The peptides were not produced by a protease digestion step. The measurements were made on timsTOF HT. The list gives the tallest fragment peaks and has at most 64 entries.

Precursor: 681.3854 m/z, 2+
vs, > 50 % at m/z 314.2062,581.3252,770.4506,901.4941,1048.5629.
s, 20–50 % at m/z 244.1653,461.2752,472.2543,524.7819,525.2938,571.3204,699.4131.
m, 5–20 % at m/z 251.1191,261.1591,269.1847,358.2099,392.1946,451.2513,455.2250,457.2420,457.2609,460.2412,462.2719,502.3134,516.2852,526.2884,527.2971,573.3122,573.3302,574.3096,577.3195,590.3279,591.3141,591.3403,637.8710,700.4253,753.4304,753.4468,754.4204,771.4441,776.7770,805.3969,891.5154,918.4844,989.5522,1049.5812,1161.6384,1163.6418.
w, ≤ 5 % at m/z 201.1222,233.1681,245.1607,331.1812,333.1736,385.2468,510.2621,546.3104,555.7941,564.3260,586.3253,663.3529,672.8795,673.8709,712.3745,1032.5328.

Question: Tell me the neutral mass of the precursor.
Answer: Subtract 1.00728 from the m/z and multiply the result by 2: 1360.756 Da.

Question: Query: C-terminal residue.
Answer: Lysine, written K.

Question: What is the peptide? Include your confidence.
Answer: SILFMAKVNNPK [almost certain]

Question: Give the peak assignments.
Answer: 244.1653 is y2, 358.2099 is y3, 472.2543 is y4, 571.3204 is y5, 699.4131 is y6, 770.4506 is y7, 901.4941 is y8, 451.2513 is y8^2+, 1048.5629 is y9, 524.7819 is y9^2+, 1161.6384 is y10, 581.3252 is y10^2+, 637.8710 is y11^2+, 201.1222 is b2, 314.2062 is b3, 461.2752 is b4, 663.3529 is b6, 455.2250 is y4-NH3, 753.4304 is y7-NH3, 574.3096 is b5-H2O, 672.8795 is precursor-NH3^2+, 261.1591 is internal LF, 331.1812 is internal MAK

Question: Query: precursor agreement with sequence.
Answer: +1.9 ppm, based on a calculated m/z of 681.3841.

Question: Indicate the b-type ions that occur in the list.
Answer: b2, b3, b4 and b6.

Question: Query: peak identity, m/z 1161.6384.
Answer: m/z: 1161.6384 | Ion: y10 | Description: the last 10 residues (LFMAKVNNPK), charge 1+

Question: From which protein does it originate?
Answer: Serine protease inhibitor A3K (Serpina3k, P07759), residues 407 to 418.